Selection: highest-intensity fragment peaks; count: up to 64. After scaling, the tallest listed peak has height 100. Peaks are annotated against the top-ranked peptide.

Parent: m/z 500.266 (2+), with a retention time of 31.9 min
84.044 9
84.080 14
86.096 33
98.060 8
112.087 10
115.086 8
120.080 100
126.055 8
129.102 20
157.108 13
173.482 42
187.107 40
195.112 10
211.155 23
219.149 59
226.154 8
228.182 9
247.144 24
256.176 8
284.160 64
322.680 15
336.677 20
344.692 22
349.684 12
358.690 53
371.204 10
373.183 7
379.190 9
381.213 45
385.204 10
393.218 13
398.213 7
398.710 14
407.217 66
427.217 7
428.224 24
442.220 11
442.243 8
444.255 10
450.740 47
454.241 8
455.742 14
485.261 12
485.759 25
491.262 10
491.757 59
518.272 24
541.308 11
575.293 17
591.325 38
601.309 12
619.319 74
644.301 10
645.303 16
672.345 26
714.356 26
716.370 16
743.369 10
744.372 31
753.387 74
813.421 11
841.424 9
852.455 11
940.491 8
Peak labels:
mz,ion
187.11,y2 +PA
284.16,y3 +P
381.21,y4 +P
753.39,y7 +DRT
852.46,y8 +V
247.14,b2 +FV
518.27,b4 +DR
619.32,b5 +T
716.37,b6 +P
358.69,b6++
813.42,b7 +P
407.22,b7++
455.74,b8++ +P
601.31,b5-H2O
349.68,b6-H2O++
398.21,b7-H2O++
219.15,a2
591.33,a5
491.26,precursor-H2O++
491.76,precursor-NH3++
195.11,int. PP
371.20,int. VDR
373.18,int. DRT
112.09,R-NH3 immonium
120.08,F immonium
Likeliest peptide: FVDRTPPPA [firm]
Mods: none | Molecular formula: C46H70N12O13 | Theoretical neutral mass: 998.5185 Da | Bond coverage: 7 of 8 | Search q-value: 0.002 | Protein: Tight junction-associated protein 1 (TJAP1, Q5JTD0) | Observed mass: 998.517 Da | Stretches of unproven order: D3-R4

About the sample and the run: Taxonomy: Homo sapiens. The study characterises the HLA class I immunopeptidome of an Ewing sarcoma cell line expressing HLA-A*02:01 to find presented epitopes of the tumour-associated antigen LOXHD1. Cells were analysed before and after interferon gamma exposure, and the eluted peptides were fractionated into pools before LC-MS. Sample conditions: run type: fraction series; strain: SK-N-MC expressing HLA-A*02:01; material: cells; health: Ewing sarcoma; treatment: interferon gamma; dose: 100 IU/mL; time: 24 h; extract: HLA class I peptides (bb7.2 immunoprecipitation); fraction: 10. The peptides were measured without protease digestion. Instrument: Orbitrap Fusion, HCD.